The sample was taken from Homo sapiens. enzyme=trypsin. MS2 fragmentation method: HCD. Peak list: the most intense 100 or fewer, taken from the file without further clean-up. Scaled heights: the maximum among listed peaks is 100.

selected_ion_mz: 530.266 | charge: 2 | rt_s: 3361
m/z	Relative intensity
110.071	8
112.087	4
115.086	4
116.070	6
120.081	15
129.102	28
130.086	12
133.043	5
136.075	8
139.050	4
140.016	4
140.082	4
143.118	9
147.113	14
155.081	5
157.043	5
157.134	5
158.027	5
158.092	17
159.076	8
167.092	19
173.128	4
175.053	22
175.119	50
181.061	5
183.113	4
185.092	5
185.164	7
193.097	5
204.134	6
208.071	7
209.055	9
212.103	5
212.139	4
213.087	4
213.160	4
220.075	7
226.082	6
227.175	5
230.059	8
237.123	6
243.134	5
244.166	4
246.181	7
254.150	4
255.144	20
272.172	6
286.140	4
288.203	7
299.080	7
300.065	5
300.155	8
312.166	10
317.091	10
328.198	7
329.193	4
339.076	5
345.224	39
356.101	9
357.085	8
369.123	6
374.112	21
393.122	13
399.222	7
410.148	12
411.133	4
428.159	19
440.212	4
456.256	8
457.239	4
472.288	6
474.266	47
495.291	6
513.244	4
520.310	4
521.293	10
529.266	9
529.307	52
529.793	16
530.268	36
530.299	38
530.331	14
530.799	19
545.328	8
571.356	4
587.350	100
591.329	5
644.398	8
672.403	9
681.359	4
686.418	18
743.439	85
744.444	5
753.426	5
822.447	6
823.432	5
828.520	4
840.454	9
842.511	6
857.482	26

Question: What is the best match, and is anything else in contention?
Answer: [Acetyl]-C[Carbamidomethyl]NGVLEGIR
Confidence: confident

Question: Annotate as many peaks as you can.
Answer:
  587.35 y5
  743.44 y7
  175.12 y1
  474.27 y4
  345.22 y3
  530.27 p²⁺
  857.48 y8
  175.05 a1
  374.11 b3
  686.42 y6
  158.09 y1-NH3
  317.09 b2
  356.10 b3-H2O
  840.45 y8-NH3
  300.16 LEG internal
  456.26 y4-H2O
  357.09 b3-NH3
  328.20 y3-NH3
  185.16 VL-CO internal
  299.08 b2-H2O
  399.22 GVLE internal
  288.20 y2
  133.04 immonium C(cam)
  300.07 b2-NH3
  243.13 LE internal
  744.44 y7+i
  457.24 y4-NH3
  112.09 immonium R-NH3
  213.16 VL internal

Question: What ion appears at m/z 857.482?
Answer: The ion y8 accounts for m/z 857.482: the last 8 residues (NGVLEGIR), charge 1+.